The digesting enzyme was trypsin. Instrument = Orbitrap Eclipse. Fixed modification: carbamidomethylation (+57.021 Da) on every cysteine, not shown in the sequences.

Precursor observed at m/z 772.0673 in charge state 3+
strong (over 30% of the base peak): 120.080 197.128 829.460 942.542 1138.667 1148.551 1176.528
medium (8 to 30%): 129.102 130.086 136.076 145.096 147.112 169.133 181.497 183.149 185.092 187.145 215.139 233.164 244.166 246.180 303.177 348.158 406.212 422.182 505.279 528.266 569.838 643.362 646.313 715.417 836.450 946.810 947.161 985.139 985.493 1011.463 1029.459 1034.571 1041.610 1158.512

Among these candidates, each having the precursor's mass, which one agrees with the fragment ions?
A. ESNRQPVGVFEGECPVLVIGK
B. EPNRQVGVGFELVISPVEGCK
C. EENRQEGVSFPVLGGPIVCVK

Answer: C

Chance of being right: 99%
Fragment ions: 120.08 [immonium F], 129.10 [y1-H2O], 130.09 [y1-NH3], 147.11 [y1], 169.13 [int. PV-CO], 197.13 [int. PV], 246.18 [y2], 406.21 [y3], 422.18 [b7++], 505.28 [y4], 569.84 [y11++], 643.36 [y12++], 715.42 [y6], 829.46 [y8], 942.54 [y9], 1029.46 [b9], 1041.61 [y10], 1138.67 [y11], 1158.51 [b10-H2O], 1176.53 [b10]